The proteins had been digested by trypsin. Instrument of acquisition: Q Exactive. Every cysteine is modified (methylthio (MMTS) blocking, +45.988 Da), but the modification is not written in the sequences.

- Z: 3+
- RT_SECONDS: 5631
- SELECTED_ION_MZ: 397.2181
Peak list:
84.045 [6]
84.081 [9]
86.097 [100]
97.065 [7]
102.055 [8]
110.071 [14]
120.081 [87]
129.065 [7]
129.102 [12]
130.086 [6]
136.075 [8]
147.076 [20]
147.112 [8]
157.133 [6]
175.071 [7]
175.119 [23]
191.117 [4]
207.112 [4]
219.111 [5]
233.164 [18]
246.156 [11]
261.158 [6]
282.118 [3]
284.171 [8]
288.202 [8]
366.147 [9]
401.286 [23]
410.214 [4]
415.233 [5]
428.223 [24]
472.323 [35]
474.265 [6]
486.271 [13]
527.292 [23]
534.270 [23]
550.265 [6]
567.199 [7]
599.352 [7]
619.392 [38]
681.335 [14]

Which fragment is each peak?
y1 +K 147.112 | y2 +H 284.171 | y4 +GS 428.223 | y5 +V 527.292 | b3 +M(+15.99)AF 366.147 | b5 +LA 550.265 | y1-H2O 129.102 | y1-NH3 130.086 | y4-H2O 410.214 | b4-CH4SO 415.233 | b5-CH4SO 486.271 | b6-CH4SO 599.352 | internal AF-CO 191.117 | internal AF 219.111 | internal FL-CO 233.164 | internal FL 261.158 | internal GSH 282.118 | immonium K-NH3 84.081 | immonium L/I 86.097 | immonium H 110.071 | immonium F 120.081

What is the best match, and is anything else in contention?
M(+15.99)AFLAIVGSHK, probability 0.99

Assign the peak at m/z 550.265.
m/z 550.265 is labelled b5, which refers to the first 5 residues (MAFLA), charge 1+.

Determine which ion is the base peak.
The ion at m/z 86.097 is immonium L/I, corresponding to the immonium ion of leucine or isoleucine.

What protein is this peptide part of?
Glycogen phosphorylase (GPH1, P06738), residues 493 to 503.